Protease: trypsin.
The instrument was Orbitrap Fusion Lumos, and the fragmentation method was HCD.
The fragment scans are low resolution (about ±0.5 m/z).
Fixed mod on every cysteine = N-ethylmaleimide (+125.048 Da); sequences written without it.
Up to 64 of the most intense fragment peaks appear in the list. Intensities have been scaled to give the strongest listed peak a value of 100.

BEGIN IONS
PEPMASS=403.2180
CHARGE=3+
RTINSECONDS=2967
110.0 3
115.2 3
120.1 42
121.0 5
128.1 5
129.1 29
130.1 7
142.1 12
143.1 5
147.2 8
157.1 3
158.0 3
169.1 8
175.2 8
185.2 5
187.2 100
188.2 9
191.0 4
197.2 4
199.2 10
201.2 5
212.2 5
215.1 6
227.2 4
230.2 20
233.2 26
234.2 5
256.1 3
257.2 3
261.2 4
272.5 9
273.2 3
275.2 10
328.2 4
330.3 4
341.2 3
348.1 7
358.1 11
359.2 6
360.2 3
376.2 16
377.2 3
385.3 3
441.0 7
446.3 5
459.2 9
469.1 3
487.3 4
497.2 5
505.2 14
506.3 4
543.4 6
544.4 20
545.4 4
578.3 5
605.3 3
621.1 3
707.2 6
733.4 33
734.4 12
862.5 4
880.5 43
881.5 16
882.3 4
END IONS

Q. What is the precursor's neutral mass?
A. It comes to 1206.632 Da, via (m/z − 1.00728) × 3.

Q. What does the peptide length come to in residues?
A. Number of residues: 9.

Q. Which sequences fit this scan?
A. TIIFCETKK
Estimated confidence: 99%

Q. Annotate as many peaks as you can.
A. 187.2 a(2) | 880.5 y(6) | 120.1 F immonium | 733.4 y(5) | 129.1 y(1)-H2O | 881.5 y(6) isotope | 376.2 y(3) | 505.2 y(4) | 734.4 y(5) isotope | 275.2 y(2) | 169.1 y(4)+++ | 147.2 y(1) | 215.1 b(2) | 497.2 y(7)++ | 506.3 y(4) isotope | 328.2 b(3) | 257.2 y(2)-H2O | 377.2 y(3) isotope

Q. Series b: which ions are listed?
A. b2 and b3.

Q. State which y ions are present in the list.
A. y1, y2, y3, y4, y5, y6 and y7.

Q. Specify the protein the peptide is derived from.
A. Nucleolar RNA helicase 2 (DDX21, Q9NR30, Homo sapiens), residues 441 to 449; the same sequence is also encoded elsewhere (other genes: 1).

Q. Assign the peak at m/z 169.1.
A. m/z: 169.1 | Ion: y(4)+++ | Description: the last 4 residues (ETKK), charge 3+